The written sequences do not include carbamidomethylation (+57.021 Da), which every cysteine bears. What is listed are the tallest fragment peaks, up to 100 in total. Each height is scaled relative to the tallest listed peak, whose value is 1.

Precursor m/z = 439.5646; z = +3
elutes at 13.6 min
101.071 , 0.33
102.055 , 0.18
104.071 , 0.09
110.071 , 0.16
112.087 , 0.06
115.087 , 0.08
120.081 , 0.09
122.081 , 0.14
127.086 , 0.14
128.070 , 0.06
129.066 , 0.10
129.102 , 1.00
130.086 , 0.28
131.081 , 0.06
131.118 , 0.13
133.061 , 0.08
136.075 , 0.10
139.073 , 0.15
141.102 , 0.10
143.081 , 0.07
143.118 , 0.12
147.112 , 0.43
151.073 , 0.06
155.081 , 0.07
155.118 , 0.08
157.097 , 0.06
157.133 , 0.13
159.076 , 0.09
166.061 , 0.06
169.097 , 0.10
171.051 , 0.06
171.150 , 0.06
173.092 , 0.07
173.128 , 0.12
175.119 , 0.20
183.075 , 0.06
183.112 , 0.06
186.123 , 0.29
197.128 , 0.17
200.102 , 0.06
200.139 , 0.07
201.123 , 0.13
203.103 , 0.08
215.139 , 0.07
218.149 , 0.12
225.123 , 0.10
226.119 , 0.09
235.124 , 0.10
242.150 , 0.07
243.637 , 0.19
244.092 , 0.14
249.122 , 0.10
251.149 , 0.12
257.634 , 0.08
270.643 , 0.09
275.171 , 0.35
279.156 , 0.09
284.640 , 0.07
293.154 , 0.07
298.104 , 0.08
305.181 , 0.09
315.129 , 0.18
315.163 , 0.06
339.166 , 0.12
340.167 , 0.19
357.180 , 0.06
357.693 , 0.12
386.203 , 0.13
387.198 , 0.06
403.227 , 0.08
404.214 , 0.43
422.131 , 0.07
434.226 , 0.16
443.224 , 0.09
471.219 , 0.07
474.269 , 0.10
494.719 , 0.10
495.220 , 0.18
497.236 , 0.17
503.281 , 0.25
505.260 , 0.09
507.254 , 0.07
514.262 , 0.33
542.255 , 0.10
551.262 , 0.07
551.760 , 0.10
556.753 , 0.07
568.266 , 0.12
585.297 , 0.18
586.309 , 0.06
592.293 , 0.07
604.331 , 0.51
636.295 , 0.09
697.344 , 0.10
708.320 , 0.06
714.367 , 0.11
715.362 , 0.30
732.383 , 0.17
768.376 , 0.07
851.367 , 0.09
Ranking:
- AKDQAAQTVEGAK (99%)
Calculated mass: 1315.6732 Da | Matched intensity: 48% | Cleavages seen: 11 of 12 | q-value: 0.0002 | Protein: Uncharacterized protein (AXG93_3856s1070, A0A176VVZ2)
Annotation: 129.102 = y1-H2O, 604.331 = y6, 404.214 = y4, 147.112 = y1, 275.171 = y3, 514.262 = b5, 101.071 = imm. Q, 715.362 = y7-NH3, 130.086 = y1-NH3, 503.281 = y5, 102.055 = imm. E, 315.129 = int. DQA, 585.297 = b6, 732.383 = y7, 497.236 = b5-NH3, 201.123 = y2-NH3, 386.203 = y4-H2O, 357.693 = y7-H2O^2, 568.266 = b6-NH3, 218.149 = y2, 714.367 = y7-H2O, 249.122 = b5-NH3^2, 443.224 = b4, 257.634 = b5^2, 200.139 = b2, 293.154 = b6^2, 284.640 = b6-NH3^2, 183.112 = b2-NH3, 315.163 = b3, 357.180 = b7^2
Likely interfering peptide: NVIHGSDSAESAK/3 at m/z 438.88, with 305.181 = y3, 434.226 = y4, 505.260 = y5, 592.293 = y6, 851.367 = y9

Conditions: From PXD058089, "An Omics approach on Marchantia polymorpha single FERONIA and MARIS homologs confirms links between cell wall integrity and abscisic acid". Source organism: Marchantia polymorpha. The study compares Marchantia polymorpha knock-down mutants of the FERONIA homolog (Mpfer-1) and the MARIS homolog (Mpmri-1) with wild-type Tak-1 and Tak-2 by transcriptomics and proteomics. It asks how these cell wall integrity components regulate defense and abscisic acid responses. The sample: run type: fraction series; material: thallus with rhizoids; pooled conditions: Tak-1, Tak-2, Mpfer-1, Mpmri-1; extract: strong cation exchange fractionation; fraction: SCX fraction 6. Proteolysis was carried out with trypsin. For these measurements the instrument was Q Exactive Plus and fragmentation was done by HCD.